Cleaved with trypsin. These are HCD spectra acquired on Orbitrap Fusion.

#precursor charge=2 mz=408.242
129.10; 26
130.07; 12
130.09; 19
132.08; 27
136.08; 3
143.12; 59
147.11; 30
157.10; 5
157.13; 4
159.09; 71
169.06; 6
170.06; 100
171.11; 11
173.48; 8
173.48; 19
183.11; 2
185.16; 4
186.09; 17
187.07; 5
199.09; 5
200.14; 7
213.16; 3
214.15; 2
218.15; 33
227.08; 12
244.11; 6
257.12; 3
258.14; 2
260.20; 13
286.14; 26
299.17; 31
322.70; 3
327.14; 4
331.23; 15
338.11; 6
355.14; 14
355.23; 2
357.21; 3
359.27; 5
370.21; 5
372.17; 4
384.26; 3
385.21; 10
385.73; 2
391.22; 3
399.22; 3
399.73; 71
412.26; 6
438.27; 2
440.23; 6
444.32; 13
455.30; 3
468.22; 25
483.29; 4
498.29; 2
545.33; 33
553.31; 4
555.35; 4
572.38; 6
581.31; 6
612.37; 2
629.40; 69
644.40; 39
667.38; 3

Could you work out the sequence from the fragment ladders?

From precursor m/z 408.242 and charge 2+, the neutral mass comes to 814.469 Da.

y ions, from the C-terminus, starting at water plus a proton (19.018):
y1 147.11: +128.09 = K
y2 218.15: +71.04 = A
y3 331.23: +113.08 = L/I
y4 444.32: +113.09 = L/I
y5 572.38: +128.06 = Q
y6 629.40: +57.02 = G
Intact peptide (MH+) less the final y ion: 186.08 = W

b series | from N-terminus | start H+ (1.007):
b2 244.11: +243.10 = a mass that would fit D + K, or D + Q, or E + N, or G + W
b3 372.17: +128.06 = Q

The match is the peptide WGQLLAK. Its calculated mass is 814.470 Da. The steps do not tell L from I, so the letters chosen there are not shown by the ladders.

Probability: 0.99
Explained peaks:
- 159.09: imm(W)
- 399.73: precursor-NH3++
- 629.40: y6+
- 218.15: y2+
- 299.17: internal GQL
- 147.11: y1+
- 129.10: y1-H2O+
- 468.22: b4-NH3+
- 130.09: y1-NH3+
- 186.09: internal GQ
- 331.23: y3+
- 355.14: b3-NH3+
- 444.32: y4+
- 200.14: y2-H2O+
- 581.31: b5-NH3+
- 572.38: y5+
- 244.11: b2+
- 412.26: internal GQLL
- 372.17: b3+
- 555.35: y5-NH3+
- 612.37: y6-NH3+
- 355.23: internal QLL